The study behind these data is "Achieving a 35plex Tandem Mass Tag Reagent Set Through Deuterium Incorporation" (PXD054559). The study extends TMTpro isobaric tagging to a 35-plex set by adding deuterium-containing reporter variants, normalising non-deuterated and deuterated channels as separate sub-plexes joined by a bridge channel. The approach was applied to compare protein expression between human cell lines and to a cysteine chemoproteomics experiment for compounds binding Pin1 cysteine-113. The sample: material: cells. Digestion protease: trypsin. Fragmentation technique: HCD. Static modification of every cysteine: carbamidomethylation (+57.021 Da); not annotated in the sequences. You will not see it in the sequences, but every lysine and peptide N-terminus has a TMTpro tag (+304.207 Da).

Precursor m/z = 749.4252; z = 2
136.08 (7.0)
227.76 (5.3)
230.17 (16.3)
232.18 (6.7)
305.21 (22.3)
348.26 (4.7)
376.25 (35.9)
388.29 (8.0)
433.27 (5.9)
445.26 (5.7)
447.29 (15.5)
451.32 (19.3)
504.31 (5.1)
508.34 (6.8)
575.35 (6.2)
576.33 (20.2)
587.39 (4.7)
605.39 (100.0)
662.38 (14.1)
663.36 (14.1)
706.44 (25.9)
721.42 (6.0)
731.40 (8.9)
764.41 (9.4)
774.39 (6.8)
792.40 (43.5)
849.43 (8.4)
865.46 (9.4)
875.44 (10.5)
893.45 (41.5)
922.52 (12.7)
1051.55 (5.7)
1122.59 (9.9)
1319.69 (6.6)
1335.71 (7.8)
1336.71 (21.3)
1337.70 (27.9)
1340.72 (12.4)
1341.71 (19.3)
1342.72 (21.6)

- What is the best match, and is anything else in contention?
  AAESETPGK
Confidence: almost certain, 99%

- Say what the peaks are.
  305.21	cleaved tag
348.26	a1
376.25	b1
447.29	b2
451.32	y1
508.34	y2
576.33	b3
587.39	y3-18
605.39	y3
663.36	b4
706.44	y4
764.41	a5
774.39	b5-18
792.40	b5
865.46	a6
875.44	b6-18
893.45	b6
922.52	y6
1051.55	y7
1122.59	y8

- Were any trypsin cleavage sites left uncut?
  No.

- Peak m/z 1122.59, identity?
  At m/z 1122.59 the ion is y8, which denotes the last 8 residues (AESETPGK), charge 1+.

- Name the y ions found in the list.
  y1, y2, y3, y4, y6, y7 and y8.

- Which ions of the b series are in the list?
  b1, b2, b3, b4, b5 and b6.